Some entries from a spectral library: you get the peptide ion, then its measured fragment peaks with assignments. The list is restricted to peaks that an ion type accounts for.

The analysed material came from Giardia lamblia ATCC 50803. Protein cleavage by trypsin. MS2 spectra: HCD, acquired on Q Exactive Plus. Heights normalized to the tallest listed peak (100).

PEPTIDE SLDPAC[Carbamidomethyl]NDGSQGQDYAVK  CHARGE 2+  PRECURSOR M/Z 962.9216
133.043; 7 imm. C(cam)
136.075; 6 imm. Y
141.102; 9 internal PA-CO
147.113; 24 y1
169.097; 10 internal PA
173.129; 29 a2
185.092; 5 internal DP-CO
201.123; 16 b2
213.086; 5 internal DP
246.181; 20 y2
284.124; 14 internal DPA
316.150; 19 b3
317.218; 22 y3
329.127; 15 internal PAC[Carbamidomethyl]
413.203; 5 b4
443.170; 8 internal PAC[Carbamidomethyl]N
444.155; 8 internal DPAC[Carbamidomethyl]
480.282; 20 y4
484.239; 11 b5
558.197; 24 internal PAC[Carbamidomethyl]ND
595.310; 16 y5
644.270; 8 b6
721.303; 6 y13++
721.803; 6 y13++ isotope
780.386; 28 y7
796.348; 9 y15-H2O++
796.840; 15 y15-NH3++
805.349; 100 y15++
862.859; 12 y16++
891.416; 7 y8-NH3
908.442; 9 y8
995.473; 8 y9
1052.499; 40 y10
1167.526; 23 y11
1264.551; 6 y12-NH3
1281.572; 33 y12
1424.576; 5 y13-NH3
1441.598; 28 y13
1512.636; 12 y14
1609.685; 15 y15
Confidence in the match: very strong, 99%

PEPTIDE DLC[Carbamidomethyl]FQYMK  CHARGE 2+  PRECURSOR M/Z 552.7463
84.045; 7 imm. Q-NH3
84.081; 10 imm. K-NH3
86.097; 100 imm. L/I
88.040; 6 a1
101.071; 8 imm. Q
104.053; 5 imm. M
120.081; 28 imm. F
129.102; 15 y1-H2O
130.086; 7 y1-NH3
133.043; 18 imm. C(cam)
136.076; 20 imm. Y
147.113; 15 y1
201.123; 49 a2
229.118; 8 b2
274.122; 2 internal LC[Carbamidomethyl]
276.134; 2 internal FQ
278.153; 4 y2
308.107; 2 internal C[Carbamidomethyl]F
389.148; 2 b3
436.166; 6 internal C[Carbamidomethyl]FQ
439.200; 2 internal FQY
441.217; 6 y3
569.275; 3 y4
599.230; 2 internal C[Carbamidomethyl]FQY
716.342; 8 y5
876.368; 9 y6
Confidence in the match: very strong, 99%

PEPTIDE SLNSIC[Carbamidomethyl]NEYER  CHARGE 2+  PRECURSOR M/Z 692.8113
102.055; 7 imm. E
133.043; 9 imm. C(cam)
136.076; 32 imm. Y
173.129; 100 a2
174.087; 7 internal NS-CO
175.119; 29 y1
184.072; 7 internal NS-H2O
200.140; 5 internal LN-CO
201.123; 44 b2
202.082; 20 internal NS
216.098; 5 internal NE-CO
226.082; 10 internal NE-H2O
228.135; 5 internal LN
244.093; 27 internal NE
297.156; 27 b3-H2O
298.138; 5 b3-NH3
304.161; 6 y2
315.166; 18 b3
384.188; 20 b4-H2O
402.199; 13 b4
467.227; 12 y3
497.274; 6 b5-H2O
583.747; 5 y9-H2O++
596.267; 7 y4
710.311; 22 y5
853.315; 5 y6-NH3
870.341; 87 y6
983.425; 29 y7
1070.457; 31 y8
1167.481; 10 y9-NH3
1184.501; 32 y9
Confidence in the match: very strong, 99%

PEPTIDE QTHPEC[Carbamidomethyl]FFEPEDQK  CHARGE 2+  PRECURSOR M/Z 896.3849
129.102; 39 y1-H2O
130.086; 8 y1-NH3
133.043; 7 imm. C(cam)
147.113; 13 y1
199.108; 13 internal PE-CO
212.103; 12 b2-H2O
227.102; 14 internal PE
230.111; 6 b2
235.119; 9 internal HP
239.114; 6 internal TH
244.092; 7 internal DQ
257.161; 15 y2-H2O
258.145; 36 y2-NH3
275.171; 33 y2
342.129; 27 internal PED
349.160; 36 b3-H2O
350.148; 25 b3-NH3
367.172; 39 b3
390.197; 28 y3
598.284; 8 y5-H2O
599.269; 9 y5-NH3
616.292; 100 y5
727.324; 10 y6-H2O
736.269; 8 b6-NH3
772.831; 8 y12-H2O++
781.830; 9 y12++
810.314; 10 internal PEC[Carbamidomethyl]FFE
883.333; 9 b7-NH3
887.378; 43 precursor-H2O++
887.874; 70 precursor-NH3++
1021.451; 9 y8-H2O
1159.458; 35 b9-NH3
1176.475; 13 b9
1199.498; 9 y9
1425.596; 75 y11
Confidence in the match: very strong, 99%